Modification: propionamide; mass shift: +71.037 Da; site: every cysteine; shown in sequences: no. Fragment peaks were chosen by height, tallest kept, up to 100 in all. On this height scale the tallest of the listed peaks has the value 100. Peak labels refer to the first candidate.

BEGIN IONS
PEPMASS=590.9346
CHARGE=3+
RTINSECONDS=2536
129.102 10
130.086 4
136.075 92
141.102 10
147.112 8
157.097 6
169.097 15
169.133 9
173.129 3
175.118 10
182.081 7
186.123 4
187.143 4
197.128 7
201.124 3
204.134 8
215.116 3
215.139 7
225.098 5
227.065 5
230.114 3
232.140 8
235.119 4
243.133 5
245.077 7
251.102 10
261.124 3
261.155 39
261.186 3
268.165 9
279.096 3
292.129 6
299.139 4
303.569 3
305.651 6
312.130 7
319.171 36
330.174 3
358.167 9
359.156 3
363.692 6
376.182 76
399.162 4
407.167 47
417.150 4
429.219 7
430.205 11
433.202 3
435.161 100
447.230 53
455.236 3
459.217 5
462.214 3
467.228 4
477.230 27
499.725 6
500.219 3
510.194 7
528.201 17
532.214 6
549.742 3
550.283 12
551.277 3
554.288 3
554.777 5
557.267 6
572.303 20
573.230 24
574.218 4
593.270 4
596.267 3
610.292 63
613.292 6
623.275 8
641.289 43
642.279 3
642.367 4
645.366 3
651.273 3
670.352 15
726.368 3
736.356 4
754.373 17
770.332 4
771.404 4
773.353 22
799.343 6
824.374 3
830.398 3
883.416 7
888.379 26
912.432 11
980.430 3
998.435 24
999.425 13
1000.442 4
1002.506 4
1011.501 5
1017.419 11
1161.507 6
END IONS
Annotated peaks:
175.118	y1 +R
232.140	y2 +G
319.171	y3 +S
447.230	y4 +Q
610.292	y5 +Y
305.651	y5++
773.353	y6 +Y
888.379	y7 +D
1017.419	y8 +E
312.130	b3 +SSH
399.162	b4 +S
528.201	b5 +E
641.289	b6 +L
754.373	b7 +L
883.416	b8 +E
998.435	b9 +D
499.725	b9++
1161.507	b10 +Y
770.332	b13++ +YQS
215.116	y2-NH3
429.219	y4-H2O
430.205	y4-NH3
593.270	y5-NH3
999.425	y8-H2O
613.292	y10-H2O++
510.194	b5-H2O
623.275	b6-H2O
736.356	b7-H2O
433.202	b8-H2O++
980.430	b9-H2O
215.139	internal EL-CO
225.098	internal SH
227.065	internal ED-H2O
243.133	internal EL
245.077	internal ED
251.102	internal DY-CO
279.096	internal DY
292.129	internal YQ
136.075	Imm-Y
Match: SSHSELLEDYYQSGR
Reliability: 0.99
PTMs: none | Precursor error: -2.1 ppm | Explained intensity: 48% | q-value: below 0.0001 | Species: Bos taurus

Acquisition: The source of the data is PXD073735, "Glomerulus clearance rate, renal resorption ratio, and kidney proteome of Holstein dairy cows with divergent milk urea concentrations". The biological source of the sample is Bos taurus. Conditions of this sample: strain: German Holstein; material: kidney cortex and medulla; medium: total mixed ration, 15% crude protein. Protease for the digest: trypsin. Measurements were performed with Q Exactive HF as the instrument.